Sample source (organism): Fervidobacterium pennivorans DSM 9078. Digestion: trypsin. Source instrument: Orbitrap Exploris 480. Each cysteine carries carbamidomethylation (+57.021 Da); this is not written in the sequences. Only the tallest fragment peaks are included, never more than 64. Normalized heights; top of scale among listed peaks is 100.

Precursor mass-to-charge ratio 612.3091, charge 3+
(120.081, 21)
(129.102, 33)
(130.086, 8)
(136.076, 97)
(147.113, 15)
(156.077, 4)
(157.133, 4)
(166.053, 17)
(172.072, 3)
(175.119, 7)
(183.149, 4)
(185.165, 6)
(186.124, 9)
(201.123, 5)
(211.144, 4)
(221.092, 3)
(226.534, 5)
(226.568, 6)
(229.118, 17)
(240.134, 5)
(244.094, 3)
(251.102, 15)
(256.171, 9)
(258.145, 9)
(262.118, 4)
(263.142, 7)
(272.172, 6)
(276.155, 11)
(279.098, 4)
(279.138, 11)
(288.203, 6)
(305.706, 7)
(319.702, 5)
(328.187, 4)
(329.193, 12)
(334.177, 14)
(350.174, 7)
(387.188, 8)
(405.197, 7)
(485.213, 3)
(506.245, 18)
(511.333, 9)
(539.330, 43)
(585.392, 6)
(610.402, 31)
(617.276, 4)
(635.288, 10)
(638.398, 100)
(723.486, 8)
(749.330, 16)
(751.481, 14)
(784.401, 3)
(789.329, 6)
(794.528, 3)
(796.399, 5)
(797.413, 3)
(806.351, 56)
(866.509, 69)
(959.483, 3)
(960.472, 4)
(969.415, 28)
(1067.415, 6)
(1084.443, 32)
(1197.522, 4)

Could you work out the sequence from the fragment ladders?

The precursor ion at m/z 612.3091 carries charge 3+, so its neutral mass is 1833.905 Da.

From the C-terminus, the y series, with water plus one proton (19.018) as its origin:
y1 147.113: +128.095 = K
y2 276.155: +129.042 = E
y3 405.197: +129.042 = E
y4 506.245: +101.048 = T
y5 635.288: +129.043 = E
y6 749.330: +114.042 = N
y7 806.351: +57.021 = G
y8 969.415: +163.064 = Y
y9 1084.443: +115.028 = D
y10 1197.522: +113.079 = L/I
The gap from the last y ion to the whole peptide (MH+) is 637.39, which corresponds to a stretch of undetermined residues

b-ion series, N-terminus onward, starting at 1.007 (a proton):
b(n) 329.193: +328.186 = a stretch of undetermined residues
b(n) 539.330: +210.137 = tentatively L/I + P, order unknown
b(n) 638.398: +99.068 = V
b(n) 751.481: +113.083 = L/I
b(n) 866.509: +115.028 = D

Putting the steps together: (328.186 Da)(210.137 Da)VLDYGNETEEK. This is not a full sequence. L = Leu or Ile.

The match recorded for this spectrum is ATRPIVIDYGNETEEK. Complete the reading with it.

328.186 Da is ATR, whose residues add up to 328.186.
210.137 Da is PI, whose residues add up to 210.137.
Peptide mass: 1833.911 Da (calculated).

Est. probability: 99%
Peak labels: y(1)-H2O at 129.102, y(1)-NH3 at 130.086, Y immonium at 136.076, y(1) at 147.113, int(GN) at 172.072, int(PI-CO) at 183.149, int(ID-CO) at 201.123, int(PI) at 211.144, int(YG) at 221.092, int(ID) at 229.118, int(NE) at 244.094, int(DY-CO) at 251.102, y(2)-H2O at 258.145, y(2) at 276.155, int(DY) at 279.098, b(6)(2+) at 319.702, int(VID) at 328.187, b(3) at 329.193, y(3)-H2O at 387.188, y(3) at 405.197, y(8)(2+) at 485.213, y(4) at 506.245, a(5) at 511.333, b(5) at 539.330, a(6) at 610.402, y(5)-H2O at 617.276, y(5) at 635.288, b(6) at 638.398, a(7) at 723.486, y(6) at 749.330, b(7) at 751.481, y(7)-NH3 at 789.329, y(7) at 806.351, b(8) at 866.509, y(8) at 969.415, y(9)-NH3 at 1067.415, y(9) at 1084.443, y(10) at 1197.522